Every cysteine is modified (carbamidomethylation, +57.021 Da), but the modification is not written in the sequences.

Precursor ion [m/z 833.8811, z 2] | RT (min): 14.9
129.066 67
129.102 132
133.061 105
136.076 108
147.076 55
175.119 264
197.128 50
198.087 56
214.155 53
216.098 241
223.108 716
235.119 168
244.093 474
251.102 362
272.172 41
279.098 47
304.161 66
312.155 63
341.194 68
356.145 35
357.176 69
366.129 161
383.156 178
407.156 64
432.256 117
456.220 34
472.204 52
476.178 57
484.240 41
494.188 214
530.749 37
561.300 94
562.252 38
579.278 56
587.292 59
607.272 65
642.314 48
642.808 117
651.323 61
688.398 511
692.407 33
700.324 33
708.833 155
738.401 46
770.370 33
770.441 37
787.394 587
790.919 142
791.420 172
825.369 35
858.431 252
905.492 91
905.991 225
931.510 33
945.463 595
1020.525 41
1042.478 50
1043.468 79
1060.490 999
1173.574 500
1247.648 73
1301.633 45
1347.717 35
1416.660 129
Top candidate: SYDQIDSAPEEKER
ID confidence: 99%
Mods: none | Monoisotopic mass: 1665.7482 Da | Explained intensity: 74% | Bond coverage: 11 of 13 | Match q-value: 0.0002 | Observed mass: 1665.748 Da
Fragment assignments:
  175.119 y1 +R
  304.161 y2 +E
  432.256 y3 +K
  561.300 y4 +E
  787.394 y6 +PE
  858.431 y7 +A
  945.463 y8 +S
  1060.490 y9 +D
  530.749 y9++
  1173.574 y10 +I
  587.292 y10++
  1301.633 y11 +Q
  651.323 y11++
  1416.660 y12 +D
  708.833 y12++
  251.102 b2 +SY
  366.129 b3 +D
  494.188 b4 +Q
  607.272 b5 +I
  770.370 y6-NH3
  1042.478 y9-H2O
  1043.468 y9-NH3
  642.314 y11-H2O++
  642.808 y11-NH3++
  700.324 y12-NH3++
  476.178 b4-H2O
  223.108 a2
  579.278 a5
  825.369 p-NH3++
  216.098 internal-DQ-CO
  244.093 internal-DQ
  279.098 internal-YD
  356.145 internal-PEE
  357.176 internal-DQI
  407.156 internal-YDQ
  472.204 internal-DQID
  484.240 internal-PEEK
  136.076 imm Y

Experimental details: Conditions of this sample: organism: SEM1b microbial consortium (Ruminiclostridium thermocellum, Coprothermobacter proteolyticus, Methanothermobacter thermautotrophicus and others); material: cells from culture; medium: spruce cellulose medium; time: 23 h. The protease here was trypsin. Fragmentation by HCD; spectra measured on Q Exactive.